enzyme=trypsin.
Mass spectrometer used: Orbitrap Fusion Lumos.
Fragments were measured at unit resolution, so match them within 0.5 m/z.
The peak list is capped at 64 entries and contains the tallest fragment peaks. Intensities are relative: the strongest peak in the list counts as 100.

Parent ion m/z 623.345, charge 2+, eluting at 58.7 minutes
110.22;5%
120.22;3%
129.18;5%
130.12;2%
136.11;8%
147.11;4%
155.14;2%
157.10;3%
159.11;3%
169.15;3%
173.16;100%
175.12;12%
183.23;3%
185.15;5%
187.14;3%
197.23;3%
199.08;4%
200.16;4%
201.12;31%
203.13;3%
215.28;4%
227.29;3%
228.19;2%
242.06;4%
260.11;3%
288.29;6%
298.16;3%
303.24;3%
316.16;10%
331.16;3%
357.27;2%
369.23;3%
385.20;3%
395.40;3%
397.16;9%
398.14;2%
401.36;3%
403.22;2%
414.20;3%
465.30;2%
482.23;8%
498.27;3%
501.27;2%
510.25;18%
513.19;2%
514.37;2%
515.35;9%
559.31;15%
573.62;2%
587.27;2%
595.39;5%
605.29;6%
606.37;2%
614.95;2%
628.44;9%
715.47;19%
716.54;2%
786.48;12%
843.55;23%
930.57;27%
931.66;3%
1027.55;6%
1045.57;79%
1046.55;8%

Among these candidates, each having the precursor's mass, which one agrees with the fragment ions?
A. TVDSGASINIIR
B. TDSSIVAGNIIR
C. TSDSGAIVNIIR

Select A (TVDSGASINIIR). Matched b and y ions stand at 14 for A, 4 for B and 4 for C.

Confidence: high, 99%
Peak identities:
* 157.10 = y1-H2O
* 173.16 = a2
* 175.12 = y1
* 183.23 = b2-H2O
* 201.12 = b2
* 298.16 = b3-H2O
* 316.16 = b3
* 385.20 = b4-H2O
* 401.36 = y3
* 403.22 = b4
* 498.27 = y4-NH3
* 513.19 = b6-H2O
* 515.35 = y4
* 628.44 = y5
* 715.47 = y6
* 716.54 = y6 isotope
* 786.48 = y7
* 843.55 = y8
* 930.57 = y9
* 931.66 = y9 isotope
* 1027.55 = y10-H2O
* 1045.57 = y10
* 1046.55 = y10 isotope